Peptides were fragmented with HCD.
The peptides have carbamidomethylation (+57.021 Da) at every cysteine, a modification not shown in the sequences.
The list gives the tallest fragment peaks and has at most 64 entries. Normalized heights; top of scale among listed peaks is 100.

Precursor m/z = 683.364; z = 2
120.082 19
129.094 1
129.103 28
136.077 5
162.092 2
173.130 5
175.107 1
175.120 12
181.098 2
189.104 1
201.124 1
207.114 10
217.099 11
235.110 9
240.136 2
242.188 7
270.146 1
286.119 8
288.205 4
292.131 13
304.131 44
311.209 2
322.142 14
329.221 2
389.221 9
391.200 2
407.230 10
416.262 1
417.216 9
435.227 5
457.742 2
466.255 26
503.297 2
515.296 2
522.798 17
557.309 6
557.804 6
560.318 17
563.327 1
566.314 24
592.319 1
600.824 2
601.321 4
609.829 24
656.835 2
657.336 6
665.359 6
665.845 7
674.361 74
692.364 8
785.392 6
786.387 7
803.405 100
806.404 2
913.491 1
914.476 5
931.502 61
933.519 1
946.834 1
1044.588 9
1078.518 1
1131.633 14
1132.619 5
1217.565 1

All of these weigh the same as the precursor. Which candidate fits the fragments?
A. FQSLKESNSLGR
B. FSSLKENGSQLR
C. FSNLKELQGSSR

B

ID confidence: 0.99
Peaks accounted for:
| m/z | ion |
|---|---|
| 175.120 | y1+ +R |
| 288.205 | y2+ +L |
| 416.262 | y3+ +Q |
| 503.297 | y4+ +S |
| 560.318 | y5+ +G |
| 674.361 | y6+ +N |
| 803.405 | y7+ +E |
| 931.502 | y8+ +K |
| 466.255 | y8++ |
| 1044.588 | y9+ +L |
| 522.798 | y9++ |
| 566.314 | y10++ +S |
| 609.829 | y11++ +S |
| 235.110 | b2+ +FS |
| 322.142 | b3+ +S |
| 435.227 | b4+ +L |
| 563.327 | b5+ +K |
| 692.364 | b6+ +E |
| 806.404 | b7+ +N |
| 1078.518 | b10+ +GSQ |
| 657.336 | y6-NH3+ |
| 785.392 | y7-H2O+ |
| 786.387 | y7-NH3+ |
| 913.491 | y8-H2O+ |
| 914.476 | y8-NH3+ |
| 457.742 | y8-NH3++ |
| 557.309 | y10-H2O++ |
| 557.804 | y10-NH3++ |
| 600.824 | y11-H2O++ |
| 601.321 | y11-NH3++ |
| 217.099 | b2-H2O+ |
| 304.131 | b3-H2O+ |
| 417.216 | b4-H2O+ |
| 207.114 | a2+ |
| 407.230 | a4+ |
| 173.130 | internal SL-CO |
| 201.124 | internal SL |
| 242.188 | internal LK |
| 311.209 | internal SLK-H2O |
| 329.221 | internal SLK |
| 120.082 | F immonium |